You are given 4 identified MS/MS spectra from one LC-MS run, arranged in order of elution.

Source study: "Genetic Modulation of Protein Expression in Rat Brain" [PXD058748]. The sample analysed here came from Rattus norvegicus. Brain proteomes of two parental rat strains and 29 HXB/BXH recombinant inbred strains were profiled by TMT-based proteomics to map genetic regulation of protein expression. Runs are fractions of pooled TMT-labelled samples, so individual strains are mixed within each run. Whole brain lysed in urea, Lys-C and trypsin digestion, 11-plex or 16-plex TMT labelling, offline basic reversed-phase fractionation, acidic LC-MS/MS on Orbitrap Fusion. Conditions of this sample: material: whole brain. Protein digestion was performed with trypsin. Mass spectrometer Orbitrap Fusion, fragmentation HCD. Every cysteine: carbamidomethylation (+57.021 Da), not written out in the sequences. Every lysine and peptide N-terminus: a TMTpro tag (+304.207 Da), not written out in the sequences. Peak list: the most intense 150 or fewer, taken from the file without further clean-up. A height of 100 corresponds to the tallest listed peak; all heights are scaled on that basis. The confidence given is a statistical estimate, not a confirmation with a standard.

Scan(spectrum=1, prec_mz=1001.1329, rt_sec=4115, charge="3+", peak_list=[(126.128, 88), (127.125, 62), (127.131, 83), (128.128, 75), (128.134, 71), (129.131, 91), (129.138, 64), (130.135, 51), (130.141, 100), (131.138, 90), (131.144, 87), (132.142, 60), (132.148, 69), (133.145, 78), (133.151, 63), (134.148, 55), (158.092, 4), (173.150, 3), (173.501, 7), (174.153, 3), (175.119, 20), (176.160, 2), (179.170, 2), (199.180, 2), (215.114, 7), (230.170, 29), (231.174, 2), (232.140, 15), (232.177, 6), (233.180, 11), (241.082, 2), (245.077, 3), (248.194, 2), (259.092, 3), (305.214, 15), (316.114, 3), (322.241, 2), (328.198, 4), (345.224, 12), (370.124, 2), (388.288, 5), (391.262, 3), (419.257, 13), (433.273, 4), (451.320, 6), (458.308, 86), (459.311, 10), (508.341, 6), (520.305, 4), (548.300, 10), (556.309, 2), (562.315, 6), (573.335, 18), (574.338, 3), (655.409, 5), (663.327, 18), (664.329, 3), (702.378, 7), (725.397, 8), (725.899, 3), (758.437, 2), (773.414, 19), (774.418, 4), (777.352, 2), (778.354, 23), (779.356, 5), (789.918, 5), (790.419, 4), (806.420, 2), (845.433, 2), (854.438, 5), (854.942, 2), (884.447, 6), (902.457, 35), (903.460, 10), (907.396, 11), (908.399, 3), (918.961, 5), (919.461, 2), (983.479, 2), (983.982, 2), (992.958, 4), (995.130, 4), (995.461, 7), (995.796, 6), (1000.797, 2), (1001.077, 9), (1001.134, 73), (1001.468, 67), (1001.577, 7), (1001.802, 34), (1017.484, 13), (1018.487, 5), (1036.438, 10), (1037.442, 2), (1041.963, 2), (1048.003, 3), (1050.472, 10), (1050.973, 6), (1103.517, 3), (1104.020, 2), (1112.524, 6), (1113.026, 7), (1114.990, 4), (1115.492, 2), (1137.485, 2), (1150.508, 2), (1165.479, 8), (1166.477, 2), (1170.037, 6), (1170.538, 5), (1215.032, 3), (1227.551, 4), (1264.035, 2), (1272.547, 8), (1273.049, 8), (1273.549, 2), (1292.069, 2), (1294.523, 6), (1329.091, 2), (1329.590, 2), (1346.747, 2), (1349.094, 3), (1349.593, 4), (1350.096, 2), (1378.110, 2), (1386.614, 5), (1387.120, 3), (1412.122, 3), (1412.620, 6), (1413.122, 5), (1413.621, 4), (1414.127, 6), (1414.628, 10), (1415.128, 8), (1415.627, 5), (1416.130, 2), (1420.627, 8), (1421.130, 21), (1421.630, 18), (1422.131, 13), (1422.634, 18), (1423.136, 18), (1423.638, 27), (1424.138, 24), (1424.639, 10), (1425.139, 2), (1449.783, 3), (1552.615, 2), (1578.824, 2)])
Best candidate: NEDDEEEEEEKDEAEDLLGR
Match probability: 99%
Mods: only the fixed ones | Molecular formula: C110[13C]14H195N27[15N]4O54 | Bonds covered: 19 of 19 | Protein's organism: Rattus norvegicus | Measured neutral mass: 3000.377 Da
Peak annotations:
m/z 126.128: reporter
m/z 127.125: reporter
m/z 127.131: reporter
m/z 128.128: reporter
m/z 128.134: reporter
m/z 129.131: reporter
m/z 129.138: reporter
m/z 130.135: reporter
m/z 130.141: reporter
m/z 131.138: reporter
m/z 131.144: reporter
m/z 132.142: reporter
m/z 132.148: reporter
m/z 133.145: reporter
m/z 133.151: reporter
m/z 134.148: reporter
m/z 158.092: y1-NH3
m/z 175.119: y1
m/z 215.114: y2-NH3
m/z 232.140: y2
m/z 241.082: internal-EE-H2O
m/z 245.077: internal-ED
m/z 259.092: internal-EE
m/z 305.214: tag ion
m/z 316.114: internal-DEA
m/z 328.198: y3-NH3
m/z 345.224: y3
m/z 391.262: a1
m/z 419.257: b1
m/z 458.308: y4
m/z 459.311: y4 iso1
m/z 520.305: a2
m/z 548.300: b2
m/z 556.309: y5-NH3
m/z 573.335: y5
m/z 574.338: y5 iso1
m/z 663.327: b3
m/z 664.329: b3 iso1
m/z 702.378: y6
m/z 725.397: y10++
m/z 725.899: y10++ iso1
m/z 773.414: y7
m/z 774.418: y7 iso1
m/z 778.354: b4
m/z 779.356: b4 iso1
m/z 789.918: y11++
m/z 790.419: y11++ iso1
m/z 806.420: internal-EEKD
m/z 845.433: y12-H2O++
m/z 854.438: y12++
m/z 854.942: y12++ iso1
m/z 884.447: y8-H2O
m/z 902.457: y8
m/z 903.460: y8 iso1
m/z 907.396: b5
m/z 908.399: b5 iso1
m/z 918.961: y13++
m/z 919.461: y13++ iso1
m/z 983.479: y14++
m/z 983.982: y14++ iso1
m/z 992.958: b11++
m/z 995.130: prec-H2O+++
m/z 995.461: prec-H2O+++ iso1
m/z 995.796: prec-H2O+++ iso2
m/z 1001.134: prec+++
m/z 1001.468: prec+++ iso1
m/z 1001.802: prec+++ iso2
m/z 1017.484: y9
m/z 1018.487: y9 iso1
m/z 1036.438: b6
m/z 1037.442: b6 iso1
m/z 1041.963: b12-NH3++
m/z 1048.003: y15++
m/z 1050.472: b12++
m/z 1050.973: b12++ iso1
m/z 1103.517: y16-H2O++
m/z 1104.020: y16-H2O++ iso1
m/z 1112.524: y16++
m/z 1113.026: y16++ iso1
m/z 1114.990: b13++
m/z 1115.492: b13++ iso1
m/z 1137.485: a7
m/z 1150.508: b14++
m/z 1165.479: b7
m/z 1166.477: b7 iso1
m/z 1170.037: y17++
m/z 1170.538: y17++ iso1
m/z 1215.032: b15++
m/z 1227.551: y18++
m/z 1264.035: b16-NH3++
m/z 1272.547: b16++
m/z 1273.049: b16++ iso1
m/z 1273.549: b16++ iso2
m/z 1292.069: y19++
m/z 1294.523: b8
m/z 1329.091: b17++
m/z 1329.590: b17++ iso1
m/z 1449.783: y10
m/z 1552.615: b10
m/z 1578.824: y11

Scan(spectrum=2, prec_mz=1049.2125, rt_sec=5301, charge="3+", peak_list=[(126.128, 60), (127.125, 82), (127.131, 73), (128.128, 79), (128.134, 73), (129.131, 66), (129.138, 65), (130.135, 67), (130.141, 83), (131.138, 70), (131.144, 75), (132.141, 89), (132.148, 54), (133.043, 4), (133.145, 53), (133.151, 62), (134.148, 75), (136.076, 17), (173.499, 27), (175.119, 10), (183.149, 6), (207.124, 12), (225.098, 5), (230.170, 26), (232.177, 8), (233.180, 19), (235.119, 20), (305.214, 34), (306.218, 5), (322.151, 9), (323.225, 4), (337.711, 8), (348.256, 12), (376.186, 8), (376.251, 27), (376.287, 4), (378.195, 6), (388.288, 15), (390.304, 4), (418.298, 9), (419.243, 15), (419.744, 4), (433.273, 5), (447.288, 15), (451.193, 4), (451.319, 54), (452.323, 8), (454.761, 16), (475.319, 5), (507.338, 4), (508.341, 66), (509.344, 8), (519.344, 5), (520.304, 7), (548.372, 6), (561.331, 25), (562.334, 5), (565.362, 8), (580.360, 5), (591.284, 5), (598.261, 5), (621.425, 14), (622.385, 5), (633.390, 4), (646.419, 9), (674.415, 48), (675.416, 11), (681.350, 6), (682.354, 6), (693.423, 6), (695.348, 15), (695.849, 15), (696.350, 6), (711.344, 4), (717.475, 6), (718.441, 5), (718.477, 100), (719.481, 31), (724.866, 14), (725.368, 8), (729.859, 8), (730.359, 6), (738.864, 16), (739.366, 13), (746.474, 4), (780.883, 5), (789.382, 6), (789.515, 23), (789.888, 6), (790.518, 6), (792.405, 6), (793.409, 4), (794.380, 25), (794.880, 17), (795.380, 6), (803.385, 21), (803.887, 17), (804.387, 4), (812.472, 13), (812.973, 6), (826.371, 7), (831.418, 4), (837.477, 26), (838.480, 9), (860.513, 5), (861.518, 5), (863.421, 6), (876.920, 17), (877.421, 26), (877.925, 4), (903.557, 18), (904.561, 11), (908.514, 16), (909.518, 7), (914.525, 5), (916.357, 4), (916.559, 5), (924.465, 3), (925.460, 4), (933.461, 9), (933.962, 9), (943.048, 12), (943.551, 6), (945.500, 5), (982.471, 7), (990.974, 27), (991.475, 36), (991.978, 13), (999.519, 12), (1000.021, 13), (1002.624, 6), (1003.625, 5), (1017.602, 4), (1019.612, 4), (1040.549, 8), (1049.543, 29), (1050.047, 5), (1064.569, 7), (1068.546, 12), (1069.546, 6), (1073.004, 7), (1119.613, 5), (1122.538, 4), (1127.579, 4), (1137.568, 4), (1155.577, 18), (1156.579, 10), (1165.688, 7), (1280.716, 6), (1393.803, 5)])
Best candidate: AANLYACSPHSEFLDYVNAPIGK
Match probability: 99%
Mods: only the fixed ones | Molecular formula: C130[13C]14H219N31[15N]4O41S | Bonds covered: 21 of 22 | Protein's organism: Rattus norvegicus | Measured neutral mass: 3144.616 Da
Peak annotations:
m/z 126.128: reporter
m/z 127.125: reporter
m/z 127.131: reporter
m/z 128.128: reporter
m/z 128.134: reporter
m/z 129.131: reporter
m/z 129.138: reporter
m/z 130.135: reporter
m/z 130.141: reporter
m/z 131.138: reporter
m/z 131.144: reporter
m/z 132.141: reporter
m/z 132.148: reporter
m/z 133.043: imm. C(cam)
m/z 133.145: reporter
m/z 133.151: reporter
m/z 134.148: reporter
m/z 136.076: imm. Y
m/z 207.124: internal-PH-CO
m/z 225.098: internal-HS
m/z 235.119: internal-PH
m/z 305.214: tag ion
m/z 306.218: tag ion iso1
m/z 322.151: internal-SPH
m/z 348.256: a1
m/z 376.186: internal-FLD
m/z 376.251: b1
m/z 447.288: b2
m/z 451.193: internal-PHSE
m/z 451.319: y1
m/z 452.323: y1 iso1
m/z 508.341: y2
m/z 509.344: y2 iso1
m/z 561.331: b3
m/z 562.334: b3 iso1
m/z 598.261: internal-PHSEF
m/z 621.425: y3
m/z 646.419: a4
m/z 674.415: b4
m/z 675.416: b4 iso1
m/z 695.348: b10++
m/z 695.849: b10++ iso1
m/z 696.350: b10++ iso2
m/z 711.344: internal-PHSEFL
m/z 718.477: y4
m/z 719.481: y4 iso1
m/z 729.859: b11-H2O++
m/z 730.359: b11-H2O++ iso1
m/z 738.864: b11++
m/z 739.366: b11++ iso1
m/z 789.515: y5
m/z 790.518: y5 iso1
m/z 794.380: b12-H2O++
m/z 794.880: b12-H2O++ iso1
m/z 795.380: b12-H2O++ iso2
m/z 803.385: b12++
m/z 803.887: b12++ iso1
m/z 804.387: b12++ iso2
m/z 837.477: b5
m/z 838.480: b5 iso1
m/z 876.920: b13++
m/z 877.421: b13++ iso1
m/z 877.925: b13++ iso2
m/z 903.557: y6
m/z 904.561: y6 iso1
m/z 908.514: b6
m/z 909.518: b6 iso1
m/z 933.461: b14++
m/z 933.962: b14++ iso1
m/z 982.471: b15-NH3++
m/z 990.974: b15++
m/z 991.475: b15++ iso1
m/z 991.978: b15++ iso2
m/z 1002.624: y7
m/z 1003.625: y7 iso1
m/z 1040.549: a7
m/z 1068.546: b7
m/z 1069.546: b7 iso1
m/z 1127.579: a8
m/z 1137.568: b8-H2O
m/z 1155.577: b8
m/z 1156.579: b8 iso1
m/z 1165.688: y8
m/z 1280.716: y9
m/z 1393.803: y10

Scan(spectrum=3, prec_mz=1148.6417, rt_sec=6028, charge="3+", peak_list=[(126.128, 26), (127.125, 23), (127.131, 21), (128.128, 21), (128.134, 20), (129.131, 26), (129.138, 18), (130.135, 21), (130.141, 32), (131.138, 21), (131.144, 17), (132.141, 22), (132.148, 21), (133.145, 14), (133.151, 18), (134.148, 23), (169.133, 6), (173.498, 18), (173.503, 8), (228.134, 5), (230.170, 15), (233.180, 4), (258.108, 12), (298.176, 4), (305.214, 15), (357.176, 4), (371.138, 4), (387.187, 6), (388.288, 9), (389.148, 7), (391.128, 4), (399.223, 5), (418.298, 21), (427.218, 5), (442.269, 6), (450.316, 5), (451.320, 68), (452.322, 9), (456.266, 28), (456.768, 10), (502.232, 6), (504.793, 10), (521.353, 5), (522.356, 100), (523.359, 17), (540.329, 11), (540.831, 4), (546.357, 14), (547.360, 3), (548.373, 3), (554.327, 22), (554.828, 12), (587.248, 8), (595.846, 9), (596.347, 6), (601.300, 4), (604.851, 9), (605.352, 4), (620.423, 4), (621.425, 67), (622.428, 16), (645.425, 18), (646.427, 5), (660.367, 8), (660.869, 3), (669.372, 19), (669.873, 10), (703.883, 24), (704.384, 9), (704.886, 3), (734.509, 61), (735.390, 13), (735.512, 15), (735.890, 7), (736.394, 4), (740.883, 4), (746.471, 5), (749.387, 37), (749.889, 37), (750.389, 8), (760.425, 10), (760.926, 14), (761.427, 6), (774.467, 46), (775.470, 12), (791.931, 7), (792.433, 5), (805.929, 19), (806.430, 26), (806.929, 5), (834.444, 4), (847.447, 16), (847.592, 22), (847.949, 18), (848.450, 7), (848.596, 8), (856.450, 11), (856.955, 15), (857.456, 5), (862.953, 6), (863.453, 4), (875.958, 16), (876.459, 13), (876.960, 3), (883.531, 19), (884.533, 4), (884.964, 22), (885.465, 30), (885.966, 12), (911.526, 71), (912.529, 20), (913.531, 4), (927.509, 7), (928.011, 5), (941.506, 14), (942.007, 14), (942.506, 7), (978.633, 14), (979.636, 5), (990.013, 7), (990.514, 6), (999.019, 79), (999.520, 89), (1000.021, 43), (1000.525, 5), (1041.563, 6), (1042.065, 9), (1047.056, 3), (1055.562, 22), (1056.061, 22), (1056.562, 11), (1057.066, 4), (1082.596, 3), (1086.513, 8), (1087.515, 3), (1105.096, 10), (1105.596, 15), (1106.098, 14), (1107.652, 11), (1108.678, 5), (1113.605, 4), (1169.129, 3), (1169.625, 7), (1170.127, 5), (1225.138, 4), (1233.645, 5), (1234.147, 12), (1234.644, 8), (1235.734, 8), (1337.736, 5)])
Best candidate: LQVEHPVTECITGLDLVQEMILVAK
Match probability: 99%
Mods: only the fixed ones | Molecular formula: C141[13C]14H261N33[15N]4O45S2 | Bonds covered: 24 of 24 | Protein's organism: Rattus norvegicus | Measured neutral mass: 3442.903 Da
Peak annotations:
m/z 126.128: reporter
m/z 127.125: reporter
m/z 127.131: reporter
m/z 128.128: reporter
m/z 128.134: reporter
m/z 129.131: reporter
m/z 129.138: reporter
m/z 130.135: reporter
m/z 130.141: reporter
m/z 131.138: reporter
m/z 131.144: reporter
m/z 132.141: reporter
m/z 132.148: reporter
m/z 133.145: reporter
m/z 133.151: reporter
m/z 134.148: reporter
m/z 228.134: internal-QV
m/z 258.108: internal-QE
m/z 298.176: internal-PVT
m/z 305.214: tag ion
m/z 357.176: internal-QVE
m/z 371.138: internal-QEM-H2O
m/z 387.187: internal-TGLD
m/z 389.148: internal-QEM
m/z 391.128: internal-TEC
m/z 399.223: internal-GLDL
m/z 418.298: b1
m/z 427.218: internal-PVTE
m/z 451.320: y1
m/z 452.322: y1 iso1
m/z 456.266: b5++
m/z 456.768: b5++ iso1
m/z 502.232: internal-QEMI
m/z 504.793: b6++
m/z 522.356: y2
m/z 523.359: y2 iso1
m/z 546.357: b2
m/z 547.360: b2 iso1
m/z 554.327: b7++
m/z 554.828: b7++ iso1
m/z 587.248: internal-PVTEC
m/z 595.846: b8-H2O++
m/z 596.347: b8-H2O++ iso1
m/z 604.851: b8++
m/z 605.352: b8++ iso1
m/z 621.425: y3
m/z 622.428: y3 iso1
m/z 645.425: b3
m/z 646.427: b3 iso1
m/z 660.367: b9-H2O++
m/z 660.869: b9-H2O++ iso1
m/z 669.372: b9++
m/z 669.873: b9++ iso1
m/z 734.509: y4
m/z 735.512: y4 iso1
m/z 746.471: a4
m/z 749.387: b10++
m/z 749.889: b10++ iso1
m/z 750.389: b10++ iso2
m/z 774.467: b4
m/z 775.470: b4 iso1
m/z 805.929: b11++
m/z 806.430: b11++ iso1
m/z 806.929: b11++ iso2
m/z 847.447: b12-H2O++
m/z 847.592: y5
m/z 847.949: b12-H2O++ iso1
m/z 848.450: b12-H2O++ iso2
m/z 848.596: y5 iso1
m/z 856.450: b12++
m/z 856.955: b12++ iso1
m/z 857.456: b12++ iso2
m/z 875.958: b13-H2O++
m/z 876.459: b13-H2O++ iso1
m/z 876.960: b13-H2O++ iso2
m/z 883.531: a5
m/z 884.533: a5 iso1
m/z 884.964: b13++
m/z 885.465: b13++ iso1
m/z 885.966: b13++ iso2
m/z 911.526: b5
m/z 912.529: b5 iso1
m/z 913.531: b5 iso2
m/z 941.506: b14++
m/z 942.007: b14++ iso1
m/z 942.506: b14++ iso2
m/z 978.633: y6
m/z 979.636: y6 iso1
m/z 990.013: b15-H2O++
m/z 990.514: b15-H2O++ iso1
m/z 999.019: b15++
m/z 999.520: b15++ iso1
m/z 1000.021: b15++ iso2
m/z 1000.525: b15++ iso3
m/z 1047.056: b16-NH3++
m/z 1055.562: b16++
m/z 1056.061: b16++ iso1
m/z 1056.562: b16++ iso2
m/z 1057.066: b16++ iso3
m/z 1105.096: b17++
m/z 1105.596: b17++ iso1
m/z 1106.098: b17++ iso2
m/z 1107.652: b7
m/z 1169.129: b18++
m/z 1169.625: b18++ iso1
m/z 1170.127: b18++ iso2
m/z 1225.138: b19-NH3++
m/z 1233.645: b19++
m/z 1234.147: b19++ iso1
m/z 1234.644: b19++ iso2
m/z 1235.734: y8
m/z 1337.736: b9

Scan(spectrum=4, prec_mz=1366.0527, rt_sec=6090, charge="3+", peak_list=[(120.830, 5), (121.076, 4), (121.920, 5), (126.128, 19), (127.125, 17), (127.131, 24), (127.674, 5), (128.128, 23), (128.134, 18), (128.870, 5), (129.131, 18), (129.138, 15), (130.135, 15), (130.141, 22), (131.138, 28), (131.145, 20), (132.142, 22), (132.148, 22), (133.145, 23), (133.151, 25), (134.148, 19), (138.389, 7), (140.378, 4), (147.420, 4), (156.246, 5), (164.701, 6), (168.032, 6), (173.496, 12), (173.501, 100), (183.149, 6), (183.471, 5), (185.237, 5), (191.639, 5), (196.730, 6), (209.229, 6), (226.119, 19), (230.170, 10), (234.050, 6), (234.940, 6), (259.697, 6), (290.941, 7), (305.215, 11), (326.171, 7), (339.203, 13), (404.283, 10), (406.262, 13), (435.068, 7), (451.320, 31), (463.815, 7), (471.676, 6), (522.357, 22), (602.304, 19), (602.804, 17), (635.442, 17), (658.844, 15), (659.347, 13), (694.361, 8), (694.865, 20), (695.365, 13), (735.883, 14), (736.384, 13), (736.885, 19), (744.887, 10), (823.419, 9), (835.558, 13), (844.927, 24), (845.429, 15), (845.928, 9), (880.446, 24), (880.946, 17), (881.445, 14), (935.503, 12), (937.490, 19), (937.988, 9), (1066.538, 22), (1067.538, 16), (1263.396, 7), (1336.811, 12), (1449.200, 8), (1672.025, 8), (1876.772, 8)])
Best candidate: VSDDTIMHLATAEALMEAGSSPDLPQLYSLLAK
Match probability: 90%
Mods: only the fixed ones | Molecular formula: C168[13C]14H297N39[15N]4O58S2 | Bonds covered: 14 of 32 | Protein's organism: Rattus norvegicus | Measured neutral mass: 4095.136 Da
Peak annotations:
m/z 126.128: reporter
m/z 127.125: reporter
m/z 127.131: reporter
m/z 128.128: reporter
m/z 128.134: reporter
m/z 129.131: reporter
m/z 129.138: reporter
m/z 130.135: reporter
m/z 130.141: reporter
m/z 131.138: reporter
m/z 131.145: reporter
m/z 132.142: reporter
m/z 132.148: reporter
m/z 133.145: reporter
m/z 133.151: reporter
m/z 134.148: reporter
m/z 305.215: tag ion
m/z 326.171: internal-PDL
m/z 339.203: internal-LPQ
m/z 404.283: b1
m/z 451.320: y1
m/z 522.357: y2
m/z 602.304: b8++
m/z 602.804: b8++ iso1
m/z 635.442: y3
m/z 658.844: b9++
m/z 659.347: b9++ iso1
m/z 694.361: b10++
m/z 735.883: b11-H2O++
m/z 736.384: b11-H2O++ iso1
m/z 736.885: b11-H2O++ iso2
m/z 744.887: b11++
m/z 835.558: y5
m/z 844.927: b13++
m/z 845.429: b13++ iso1
m/z 845.928: b13++ iso2
m/z 880.446: b14++
m/z 880.946: b14++ iso1
m/z 881.445: b14++ iso2
m/z 935.503: b6
m/z 1066.538: b7
m/z 1067.538: b7 iso1
m/z 1336.811: y9